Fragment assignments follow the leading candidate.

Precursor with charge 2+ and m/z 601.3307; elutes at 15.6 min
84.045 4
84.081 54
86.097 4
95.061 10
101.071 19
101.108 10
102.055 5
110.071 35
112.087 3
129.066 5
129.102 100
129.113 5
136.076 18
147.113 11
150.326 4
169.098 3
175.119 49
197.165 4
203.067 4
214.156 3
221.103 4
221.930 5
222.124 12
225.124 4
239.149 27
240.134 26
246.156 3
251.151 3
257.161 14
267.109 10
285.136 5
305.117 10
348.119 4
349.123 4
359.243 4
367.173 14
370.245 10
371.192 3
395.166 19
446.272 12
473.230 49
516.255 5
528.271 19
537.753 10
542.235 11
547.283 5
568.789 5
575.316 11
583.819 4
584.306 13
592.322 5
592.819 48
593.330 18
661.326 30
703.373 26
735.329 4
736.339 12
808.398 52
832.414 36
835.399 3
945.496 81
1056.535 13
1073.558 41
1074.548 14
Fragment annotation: 84.045 E-18 immonium | 84.081 K-17 immonium | 86.097 L/I immonium | 101.071 Q immonium | 101.108 a1 | 102.055 E immonium | 112.087 R-17 immonium | 129.113 R immonium | 175.119 y1 | 239.149 b2-18 | 240.134 b2-17 | 246.156 y2 | 257.161 b2 | 359.243 y3 | 370.245 b3 | 371.192 internal QLE | 446.272 y4 | 575.316 y5 | 592.322 precursor-18^2+ | 592.819 precursor-17^2+ | 703.373 y6 | 832.414 y7 | 945.496 y8 | 1056.535 y9-17 | 1073.558 y9
Match: KQLEQESLAR
Chance of being right: 0.99
PTMs: none | Monoisotopic mass: 1200.6463 Da | Mass error: +0.5 ppm | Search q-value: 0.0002 | Source protein: Lamin (PSYICH_LOCUS3194, A0A9P0CK42) | Species: Psylliodes chrysocephalus
Further peaks fit a co-eluting peptide: GAEHFNSAVDR (2+), giving 129.066 b2 | 395.166 b4 | 542.235 b5 | 547.283 y5 | 661.326 y6 | 808.398 y7

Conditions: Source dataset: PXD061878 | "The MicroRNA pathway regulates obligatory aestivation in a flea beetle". Sample organism: Psylliodes chrysocephalus. Recorded for this sample: material: whole body, adult females (pool of 4). The digestion used trypsin. The fragmentation method was HCD, and the measurements were made on Q Exactive.